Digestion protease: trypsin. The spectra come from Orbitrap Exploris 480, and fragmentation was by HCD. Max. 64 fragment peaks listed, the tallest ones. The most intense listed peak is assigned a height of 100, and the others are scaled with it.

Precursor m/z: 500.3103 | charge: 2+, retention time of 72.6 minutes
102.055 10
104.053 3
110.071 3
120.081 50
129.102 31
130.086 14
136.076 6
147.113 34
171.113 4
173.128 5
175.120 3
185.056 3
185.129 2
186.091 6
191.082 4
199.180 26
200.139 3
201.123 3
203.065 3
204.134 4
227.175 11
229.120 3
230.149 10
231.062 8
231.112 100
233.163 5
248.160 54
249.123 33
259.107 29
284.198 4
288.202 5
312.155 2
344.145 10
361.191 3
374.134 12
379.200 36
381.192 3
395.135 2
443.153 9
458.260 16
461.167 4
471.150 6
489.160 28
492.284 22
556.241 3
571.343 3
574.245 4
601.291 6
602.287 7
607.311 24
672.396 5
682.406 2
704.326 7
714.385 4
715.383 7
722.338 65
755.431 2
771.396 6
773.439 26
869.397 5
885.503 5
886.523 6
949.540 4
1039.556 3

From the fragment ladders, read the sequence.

The uncharged mass of the precursor at m/z 500.3103 (2+) is 998.606 Da.

y series read C-terminus first; origin at water plus a proton (19.018):
y1 147.113: +128.095 = K
y(n) 458.260: +311.147 = residues not identified by this step
y(n) 571.343: +113.083 = L/I
y(n) 672.396: +101.053 = T
y(n) 773.439: +101.043 = T
y(n) 886.523: +113.084 = L/I
Beyond the last y ion, up to the whole peptide (MH+): 113.09 = L/I

These steps get as far as LLTTL(311.147 Da)K, leaving the gaps open. L is written for L/I.

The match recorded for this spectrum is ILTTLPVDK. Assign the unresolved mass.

PVD accounts for the 311.147 gap (calc. 311.148).
Its calculated mass is 998.601 Da, and the precursor gives 998.606.

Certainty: 99%
Annotated peaks: 147.113 y1 | 458.260 y4 | 571.343 y5 | 672.396 y6 | 773.439 y7 | 886.523 y8 | 227.175 b2 | 129.102 y1-18 | 130.086 y1-17 | 755.431 y7-18 | 199.180 a2
Probable second peptide in the scan: EFDDLMTK [z=2] - 248.160 y2 | 379.200 y3 | 492.284 y4 | 607.311 y5 | 722.338 y6